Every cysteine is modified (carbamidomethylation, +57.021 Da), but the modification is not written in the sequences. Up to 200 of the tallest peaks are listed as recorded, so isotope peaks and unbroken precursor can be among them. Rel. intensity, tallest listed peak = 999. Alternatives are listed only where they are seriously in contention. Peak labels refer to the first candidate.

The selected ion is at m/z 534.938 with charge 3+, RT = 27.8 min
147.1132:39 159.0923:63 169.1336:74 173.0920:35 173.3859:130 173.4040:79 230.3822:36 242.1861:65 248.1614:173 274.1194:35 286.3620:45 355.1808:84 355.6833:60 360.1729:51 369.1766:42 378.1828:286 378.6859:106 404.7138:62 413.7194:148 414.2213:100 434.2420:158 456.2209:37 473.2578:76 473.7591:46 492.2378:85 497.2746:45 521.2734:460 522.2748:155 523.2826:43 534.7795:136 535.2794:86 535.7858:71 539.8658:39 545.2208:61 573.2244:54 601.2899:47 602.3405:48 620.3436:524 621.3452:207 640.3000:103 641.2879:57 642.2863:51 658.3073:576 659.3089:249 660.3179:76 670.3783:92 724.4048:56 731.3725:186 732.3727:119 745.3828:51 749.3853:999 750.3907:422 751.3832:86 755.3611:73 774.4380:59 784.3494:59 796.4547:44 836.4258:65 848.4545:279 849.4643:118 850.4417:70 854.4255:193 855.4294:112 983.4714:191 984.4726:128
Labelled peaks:
* 147.11 = y1
* 248.16 = y2
* 434.24 = y3
* 521.27 = y4
* 620.34 = y5
* 749.39 = y6
* 848.45 = y7
* 473.26 = y8^2
* 242.19 = b2
* 601.29 = b5
* 658.31 = b6
* 755.36 = b7
* 378.18 = b7^2
* 854.43 = b8
* 983.47 = b9
* 492.24 = b9^2
* 731.37 = y6-18
* 640.30 = b6-18
* 369.18 = b7-18^2
* 836.43 = b8-18
* 274.12 = int. SW
* 159.09 = imm W
* 378.69 = b7^2 M+1
* 473.76 = y8^2 M+1
* 522.27 = y4 M+1
* 523.28 = y4 M+2
* 621.35 = y5 M+1
* 659.31 = b6 M+1
* 660.32 = b6 M+2
* 732.37 = y6-18 M+1
* 750.39 = y6 M+1
* 849.46 = y7 M+1
* 855.43 = b8 M+1
* 984.47 = b9 M+1
Matches:
1. LKDQ[Deamidated]DGPVEVSWTK (highly likely, 95%)
Explained intensity: 76%
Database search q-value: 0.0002
Protein match: NADH-quinone oxidoreductase (nqo3, A0A0D8FYQ4)
Protein positions: 286-299
Measured neutral mass: 1601.792 Da

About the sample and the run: The sample material stems from Ferrimicrobium acidiphilum DSM 19497. Sample details: run type: fraction series; strain: DSM 19497; material: cells; fraction: basic reverse phase fraction 05. The protease used was trypsin. Acquisition details: instrument Orbitrap Fusion, fragmentation HCD.